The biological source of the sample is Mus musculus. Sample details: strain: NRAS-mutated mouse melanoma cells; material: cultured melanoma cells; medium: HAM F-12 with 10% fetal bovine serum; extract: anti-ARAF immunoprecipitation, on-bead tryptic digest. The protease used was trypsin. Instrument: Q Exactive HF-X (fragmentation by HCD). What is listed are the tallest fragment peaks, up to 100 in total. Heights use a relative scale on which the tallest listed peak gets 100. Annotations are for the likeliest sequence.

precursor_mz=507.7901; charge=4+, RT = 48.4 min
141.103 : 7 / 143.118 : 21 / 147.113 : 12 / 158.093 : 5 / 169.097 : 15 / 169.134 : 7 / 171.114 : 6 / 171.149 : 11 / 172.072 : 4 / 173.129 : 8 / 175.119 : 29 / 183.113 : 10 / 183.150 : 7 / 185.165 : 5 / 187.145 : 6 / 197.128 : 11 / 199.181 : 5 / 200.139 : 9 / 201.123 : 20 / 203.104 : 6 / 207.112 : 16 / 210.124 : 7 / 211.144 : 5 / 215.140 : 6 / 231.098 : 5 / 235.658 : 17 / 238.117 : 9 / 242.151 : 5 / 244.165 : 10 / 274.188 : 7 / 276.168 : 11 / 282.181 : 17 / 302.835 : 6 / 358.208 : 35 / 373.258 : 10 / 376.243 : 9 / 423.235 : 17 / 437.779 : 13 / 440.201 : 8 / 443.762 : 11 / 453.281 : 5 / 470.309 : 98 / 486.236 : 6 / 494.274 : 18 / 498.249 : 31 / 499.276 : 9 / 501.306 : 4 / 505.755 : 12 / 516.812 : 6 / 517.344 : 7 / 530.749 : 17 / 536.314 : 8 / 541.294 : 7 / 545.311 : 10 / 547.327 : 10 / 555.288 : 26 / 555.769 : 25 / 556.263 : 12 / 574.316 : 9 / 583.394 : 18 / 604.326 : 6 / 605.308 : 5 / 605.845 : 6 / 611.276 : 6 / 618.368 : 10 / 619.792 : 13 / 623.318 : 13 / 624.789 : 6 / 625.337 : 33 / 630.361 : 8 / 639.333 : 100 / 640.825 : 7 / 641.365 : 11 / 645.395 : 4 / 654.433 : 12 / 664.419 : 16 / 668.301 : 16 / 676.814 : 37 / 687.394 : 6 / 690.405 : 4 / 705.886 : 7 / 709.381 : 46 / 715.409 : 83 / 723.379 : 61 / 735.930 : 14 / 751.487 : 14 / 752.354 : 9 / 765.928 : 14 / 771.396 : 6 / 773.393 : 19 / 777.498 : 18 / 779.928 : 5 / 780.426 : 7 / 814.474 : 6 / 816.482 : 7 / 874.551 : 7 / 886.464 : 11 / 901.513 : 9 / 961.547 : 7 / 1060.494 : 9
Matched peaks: y1 175.119, y2 274.188, y3 373.258, y4 470.309, y4++ 235.658, y5 583.394, y6 654.433, y7 751.487, y7++ 376.243, b4 486.236, b9++ 505.755, b10++ 555.288, b12++ 639.333, b14++ 723.379, b15++ 779.928, y1-NH3 158.093, y4-NH3 453.281, y10-NH3++ 501.306, internal PAL 282.181, internal PAPALP 547.327, b15++ isotope 780.426
Interpretation: REAEPAAREVPAPALPVVR
Estimated probability: 99%
Modified residues: none; Error: +1.8 ppm; Backbone bonds with an ion: 10 of 18; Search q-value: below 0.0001; Protein match: Ubiquitin carboxyl-terminal hydrolase 39 (Usp39, Q3TIX9); Location: 52-70; Protein's organism: Mus musculus; Neutral mass: 2027.131 Da